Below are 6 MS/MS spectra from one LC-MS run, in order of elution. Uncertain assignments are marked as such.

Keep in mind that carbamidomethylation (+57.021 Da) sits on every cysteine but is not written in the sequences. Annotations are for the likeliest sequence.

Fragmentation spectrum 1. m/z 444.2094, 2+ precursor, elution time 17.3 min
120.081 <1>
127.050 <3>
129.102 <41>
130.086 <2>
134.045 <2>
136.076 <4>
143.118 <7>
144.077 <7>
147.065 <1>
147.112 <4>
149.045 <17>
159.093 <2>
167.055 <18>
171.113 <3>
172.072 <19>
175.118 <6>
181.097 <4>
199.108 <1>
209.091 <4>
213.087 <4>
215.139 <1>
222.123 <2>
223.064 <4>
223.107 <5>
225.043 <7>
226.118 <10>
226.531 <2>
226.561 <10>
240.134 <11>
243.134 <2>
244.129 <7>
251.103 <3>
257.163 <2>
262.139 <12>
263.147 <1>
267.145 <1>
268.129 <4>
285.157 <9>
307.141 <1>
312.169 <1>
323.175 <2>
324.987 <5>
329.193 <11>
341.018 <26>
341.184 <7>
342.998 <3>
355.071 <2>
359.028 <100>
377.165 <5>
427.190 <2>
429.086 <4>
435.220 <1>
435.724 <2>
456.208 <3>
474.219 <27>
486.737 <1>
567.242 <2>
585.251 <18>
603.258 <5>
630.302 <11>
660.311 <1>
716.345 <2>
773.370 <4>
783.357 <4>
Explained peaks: 134.05 y1, 144.08 a2, 172.07 b2, 244.13 y2-H2O, 257.16 a3, 262.14 y2, 267.15 b3-H2O, 268.13 b3-NH3, 285.16 b3, 341.18 internal-PDK, 377.17 y3, 456.21 y4-H2O, 474.22 y4, 585.25 y5-H2O, 603.26 y5, 716.35 y6, 773.37 y7
Leading candidate: NGLEPDKD (99%)

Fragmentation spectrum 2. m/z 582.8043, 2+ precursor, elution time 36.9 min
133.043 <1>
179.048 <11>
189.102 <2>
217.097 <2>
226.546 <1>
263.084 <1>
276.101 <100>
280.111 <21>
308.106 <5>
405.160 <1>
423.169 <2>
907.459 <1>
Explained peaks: 907.46 y8
Leading candidate: SAVGVVEQGYR (60%) or anything else (40%)

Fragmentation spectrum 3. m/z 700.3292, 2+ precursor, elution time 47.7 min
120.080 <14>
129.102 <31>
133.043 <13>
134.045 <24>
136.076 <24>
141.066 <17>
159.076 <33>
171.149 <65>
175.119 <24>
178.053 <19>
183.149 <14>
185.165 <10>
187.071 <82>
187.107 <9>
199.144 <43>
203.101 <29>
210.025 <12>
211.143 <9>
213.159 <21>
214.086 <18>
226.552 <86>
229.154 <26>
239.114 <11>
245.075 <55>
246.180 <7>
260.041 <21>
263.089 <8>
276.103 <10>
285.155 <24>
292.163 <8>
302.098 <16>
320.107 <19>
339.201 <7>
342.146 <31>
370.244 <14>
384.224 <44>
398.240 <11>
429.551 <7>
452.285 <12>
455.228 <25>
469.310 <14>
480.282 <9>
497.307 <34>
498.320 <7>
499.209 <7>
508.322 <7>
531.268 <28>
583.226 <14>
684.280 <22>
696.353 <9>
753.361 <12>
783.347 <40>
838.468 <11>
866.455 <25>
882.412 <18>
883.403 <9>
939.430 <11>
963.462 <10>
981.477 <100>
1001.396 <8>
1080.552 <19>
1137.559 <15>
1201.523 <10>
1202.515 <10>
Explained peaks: 133.04 imm. C(cam), 134.05 y1, 171.15 a2, 199.14 b2, 245.08 y2-H2O, 263.09 y2, 302.10 y3-H2O, 320.11 y3, 696.35 b6, 753.36 b7, 866.46 b8, 963.46 b9-H2O, 981.48 b9, 1001.40 y9, 1080.55 b10, 1137.56 b11, 1201.52 y11
Leading candidate: VVVTHCGIDVGED (99%)

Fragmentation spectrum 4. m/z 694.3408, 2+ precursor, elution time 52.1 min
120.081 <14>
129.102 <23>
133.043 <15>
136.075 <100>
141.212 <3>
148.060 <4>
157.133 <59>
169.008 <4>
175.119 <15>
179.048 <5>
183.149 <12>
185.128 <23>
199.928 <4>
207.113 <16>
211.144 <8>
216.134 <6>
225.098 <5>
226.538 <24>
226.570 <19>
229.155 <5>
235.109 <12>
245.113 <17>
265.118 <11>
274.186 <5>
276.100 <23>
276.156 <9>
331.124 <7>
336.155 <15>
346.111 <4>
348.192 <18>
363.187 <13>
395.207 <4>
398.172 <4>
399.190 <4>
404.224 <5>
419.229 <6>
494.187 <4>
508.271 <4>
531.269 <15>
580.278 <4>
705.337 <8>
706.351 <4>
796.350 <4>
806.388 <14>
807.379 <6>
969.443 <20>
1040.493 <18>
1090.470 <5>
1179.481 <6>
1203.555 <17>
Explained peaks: 136.08 imm. Y, 148.06 y1, 157.13 a2, 185.13 b2, 207.11 internal-YA-CO, 216.13 internal-SK, 235.11 internal-YA, 265.12 internal-YT, 276.16 y2, 331.12 internal-TND, 336.16 internal-AYT, 348.19 b3, 363.19 y3, 398.17 internal-YAY, 419.23 b4, 494.19 internal-YTND, 705.34 y6, 806.39 y7, 969.44 y8, 1040.49 y9, 1203.56 y10
Leading candidate: AIYAYTNDLSKE (99%)

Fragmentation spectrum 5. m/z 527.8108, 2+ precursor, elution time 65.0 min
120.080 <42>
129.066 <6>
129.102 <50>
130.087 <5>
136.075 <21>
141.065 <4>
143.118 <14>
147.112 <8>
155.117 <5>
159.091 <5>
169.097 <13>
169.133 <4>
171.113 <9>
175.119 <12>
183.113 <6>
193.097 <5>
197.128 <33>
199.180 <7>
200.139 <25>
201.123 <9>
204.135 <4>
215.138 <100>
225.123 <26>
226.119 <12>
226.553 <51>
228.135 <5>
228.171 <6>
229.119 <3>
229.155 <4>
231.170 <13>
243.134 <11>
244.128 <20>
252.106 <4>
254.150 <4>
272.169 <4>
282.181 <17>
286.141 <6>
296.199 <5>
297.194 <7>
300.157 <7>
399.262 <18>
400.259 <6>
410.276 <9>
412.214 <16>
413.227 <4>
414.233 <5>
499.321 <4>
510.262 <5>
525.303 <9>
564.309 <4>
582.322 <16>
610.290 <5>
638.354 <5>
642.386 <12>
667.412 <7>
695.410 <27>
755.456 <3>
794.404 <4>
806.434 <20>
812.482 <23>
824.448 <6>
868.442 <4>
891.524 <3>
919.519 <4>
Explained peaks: 215.14 a2, 225.12 b2-H2O, 231.17 y2, 243.13 b2, 282.18 internal-PAI, 286.14 internal-GLD, 297.19 internal-KPA, 300.16 b3, 399.26 y4, 410.28 internal-KPAI, 414.23 internal-GLDK, 510.26 b5-H2O, 638.35 b6-H2O, 642.39 y6, 755.46 y7, 806.43 b8-H2O, 812.48 y8, 824.45 b8, 919.52 b9-H2O
Leading candidate: ELGLDKPAIV (99%)

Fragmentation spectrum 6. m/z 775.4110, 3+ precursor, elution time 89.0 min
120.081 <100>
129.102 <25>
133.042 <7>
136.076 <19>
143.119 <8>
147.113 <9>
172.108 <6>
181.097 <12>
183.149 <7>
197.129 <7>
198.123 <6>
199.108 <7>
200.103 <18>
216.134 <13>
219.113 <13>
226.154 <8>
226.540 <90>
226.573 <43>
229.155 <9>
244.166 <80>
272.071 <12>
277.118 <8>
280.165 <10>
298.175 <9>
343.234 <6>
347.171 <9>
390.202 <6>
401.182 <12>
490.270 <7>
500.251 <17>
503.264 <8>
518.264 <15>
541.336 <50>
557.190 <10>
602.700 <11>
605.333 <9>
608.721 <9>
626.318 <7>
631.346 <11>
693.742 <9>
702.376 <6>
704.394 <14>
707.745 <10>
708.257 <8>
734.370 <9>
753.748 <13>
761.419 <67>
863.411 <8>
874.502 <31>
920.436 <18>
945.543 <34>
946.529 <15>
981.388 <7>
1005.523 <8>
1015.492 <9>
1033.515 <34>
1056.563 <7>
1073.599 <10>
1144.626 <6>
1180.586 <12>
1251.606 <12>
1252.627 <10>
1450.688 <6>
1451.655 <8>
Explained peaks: 120.08 imm. F, 129.10 y1-H2O, 136.08 imm. Y, 147.11 y1, 172.11 internal-AQ-CO, 197.13 internal-VP, 198.12 b2-H2O, 199.11 b2-NH3, 200.10 internal-AQ, 216.13 b2, 219.11 internal-FA, 226.15 y2-H2O, 244.17 y2, 277.12 internal-FE, 280.17 internal-PTV-H2O, 298.18 internal-PTV, 343.23 y3, 347.17 internal-FAQ, 390.20 internal-ELF, 541.34 y5, 605.33 b5, 626.32 b11++, 704.39 y6, 734.37 b6, 761.42 y7, 863.41 b7, 874.50 y8, 920.44 b8, 945.54 y9, 1005.52 a9, 1033.52 b9, 1056.56 y10-NH3, 1073.60 y10, 1144.63 y11, 1180.59 b10
Leading candidate: SKELFEEGIFAQAIGYPTVPK (99%)

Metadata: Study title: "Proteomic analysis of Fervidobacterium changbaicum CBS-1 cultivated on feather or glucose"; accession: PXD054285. Taxon: Fervidobacterium changbaicum. The sample: strain: CBS-1; genome: CP026721. Protein digestion was performed with trypsin. Note that the instrument was Orbitrap Exploris 480.